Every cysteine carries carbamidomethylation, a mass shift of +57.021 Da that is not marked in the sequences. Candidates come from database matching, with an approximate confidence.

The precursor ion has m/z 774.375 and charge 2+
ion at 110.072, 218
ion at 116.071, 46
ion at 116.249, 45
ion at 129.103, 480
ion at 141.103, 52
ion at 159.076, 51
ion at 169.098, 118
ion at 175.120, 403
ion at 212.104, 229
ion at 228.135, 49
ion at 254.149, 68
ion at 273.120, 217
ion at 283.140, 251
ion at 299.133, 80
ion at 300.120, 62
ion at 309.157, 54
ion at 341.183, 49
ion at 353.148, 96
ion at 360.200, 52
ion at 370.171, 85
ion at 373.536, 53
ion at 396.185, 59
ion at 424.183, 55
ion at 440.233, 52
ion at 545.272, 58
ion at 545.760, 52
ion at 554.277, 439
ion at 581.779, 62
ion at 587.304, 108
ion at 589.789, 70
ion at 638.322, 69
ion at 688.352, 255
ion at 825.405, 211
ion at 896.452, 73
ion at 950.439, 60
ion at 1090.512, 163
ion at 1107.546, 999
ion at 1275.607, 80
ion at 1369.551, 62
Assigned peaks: 1107.546 -> y9+; 554.277 -> y9++; 175.120 -> y1+; 688.352 -> y5+; 283.140 -> internal NPA; 212.104 -> internal NP; 110.072 -> imm. H; 273.120 -> b3+; 825.405 -> y6+; 1090.512 -> b11-H2O+; 169.098 -> internal PA; 587.304 -> y4+; 353.148 -> b4-NH3+; 370.171 -> b4+; 299.133 -> internal SNP; 896.452 -> y7+; 589.789 -> y10++; 638.322 -> y11++; 545.272 -> y9-H2O++; 424.183 -> b5-NH3+; 141.103 -> internal PA-CO; 440.233 -> y3+; 545.760 -> b11-H2O++; 159.076 -> b2+
ID: ASNPAPNAHTFQHR (confidence 99%)
PTMs: none
Molecular formula: C66H98N24O20
Calculated monoisotopic mass: 1546.7389 Da
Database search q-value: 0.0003
Protein match: GTP-binding protein (NCU03066, Q7SCS5)
Observed mass: 1546.735 Da

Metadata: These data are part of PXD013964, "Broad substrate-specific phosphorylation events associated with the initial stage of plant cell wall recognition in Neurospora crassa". Derived from Neurospora crassa. For digestion, trypsin was used. The spectra were recorded on Q Exactive.